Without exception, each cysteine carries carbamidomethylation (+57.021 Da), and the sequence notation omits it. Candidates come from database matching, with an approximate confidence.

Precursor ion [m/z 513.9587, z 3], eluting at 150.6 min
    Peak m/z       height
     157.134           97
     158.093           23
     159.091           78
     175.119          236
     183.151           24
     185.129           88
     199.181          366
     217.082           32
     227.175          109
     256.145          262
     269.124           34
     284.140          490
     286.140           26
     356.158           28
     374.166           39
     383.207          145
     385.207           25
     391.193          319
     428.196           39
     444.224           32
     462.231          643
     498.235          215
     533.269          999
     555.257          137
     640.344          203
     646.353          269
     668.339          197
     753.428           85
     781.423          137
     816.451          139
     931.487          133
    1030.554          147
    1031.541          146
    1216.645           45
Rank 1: LLPWVDGLLAASER
Assignment confidence: 99%
Runners-up: none found
Chemical formula: C71H114N18O20; Explained intensity: 92%; Bond coverage: 11 of 13; Protein: fructose-bisphosphate aldolase (ALDO2, B8BXS1); Residues: 167-180; Neutral mass: 1538.854 Da
Identified fragments: int(LA-CO) at 157.13; y1-NH3 at 158.09; imm. W at 159.09; y1 at 175.12; int(LA) at 185.13; a2 at 199.18; int(SE) at 217.08; b2 at 227.18; int(PW-CO) at 256.15; int(PW) at 284.14; int(DGL) at 286.14; y3-NH3 at 374.17; int(PWV) at 383.21; int(VDGL) at 385.21; y3 at 391.19; y4-H2O at 444.22; y4 at 462.23; int(PWVD) at 498.24; y5 at 533.27; int(PWVDG) at 555.26; y6 at 646.35; int(PWVDGL) at 668.34; a7 at 753.43; b7 at 781.42; y8 at 816.45; y9 at 931.49; y10 at 1030.55; y11 at 1216.65

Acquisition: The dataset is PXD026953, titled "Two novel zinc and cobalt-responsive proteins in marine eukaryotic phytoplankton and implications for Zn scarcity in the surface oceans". Sample conditions: organism: Thalassiosira pseudonana; strain: CCMP1335; material: whole cells; treatment: cobalt added (no zinc); time: log phase; medium: EDTA-buffered trace metal seawater medium. Proteolysis: trypsin. Tandem mass spectra were obtained on Q Exactive.